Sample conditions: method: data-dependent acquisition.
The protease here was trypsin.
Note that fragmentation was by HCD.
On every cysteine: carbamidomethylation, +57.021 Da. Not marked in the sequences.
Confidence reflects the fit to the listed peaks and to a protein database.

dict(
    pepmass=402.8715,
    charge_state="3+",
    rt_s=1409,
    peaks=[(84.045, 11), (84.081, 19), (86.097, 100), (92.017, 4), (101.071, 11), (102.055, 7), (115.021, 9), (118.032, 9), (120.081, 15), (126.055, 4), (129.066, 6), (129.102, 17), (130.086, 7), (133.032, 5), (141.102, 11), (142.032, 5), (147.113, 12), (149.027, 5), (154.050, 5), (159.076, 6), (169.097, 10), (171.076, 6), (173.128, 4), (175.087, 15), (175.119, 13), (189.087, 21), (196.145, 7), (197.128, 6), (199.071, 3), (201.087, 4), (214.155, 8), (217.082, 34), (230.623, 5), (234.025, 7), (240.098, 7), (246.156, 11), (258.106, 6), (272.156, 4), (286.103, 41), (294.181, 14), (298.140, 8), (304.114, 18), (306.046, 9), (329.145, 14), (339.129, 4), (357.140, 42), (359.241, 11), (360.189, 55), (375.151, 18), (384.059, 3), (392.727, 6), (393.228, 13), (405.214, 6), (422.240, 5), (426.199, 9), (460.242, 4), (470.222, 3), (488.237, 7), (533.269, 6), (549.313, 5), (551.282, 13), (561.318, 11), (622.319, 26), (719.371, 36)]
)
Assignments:
147.11	y1
294.18	y2
422.24	y3
551.28	y4
622.32	y5
719.37	y6
360.19	y6++
217.08	b2
304.11	b3
375.15	b4
488.24	b5
129.10	y1-H2O
130.09	y1-NH3
405.21	y3-NH3
533.27	y4-H2O
199.07	b2-H2O
286.10	b3-H2O
357.14	b4-H2O
470.22	b5-H2O
189.09	a2
460.24	a5
141.10	PA-CO internal
159.08	SA internal
169.10	PA internal
201.09	AE internal
240.10	EQ-H2O internal
258.11	EQ internal
298.14	PAE internal
329.15	AEQ internal
426.20	PAEQ internal
84.05	imm(E-H2O)
84.08	imm(K-NH3)
86.10	imm(L/I)
101.07	imm(Q)
102.06	imm(E)
120.08	imm(F)
Putative peptide: SESAIPAEQFK, 99%
Modifications: none | Molecular formula: C53H83N13O19 | Monoisotopic mass: 1205.5928 Da | Intensity explained: 76% | Cleavages seen: 9 of 10 | Order not shown by the fragments: S1-E2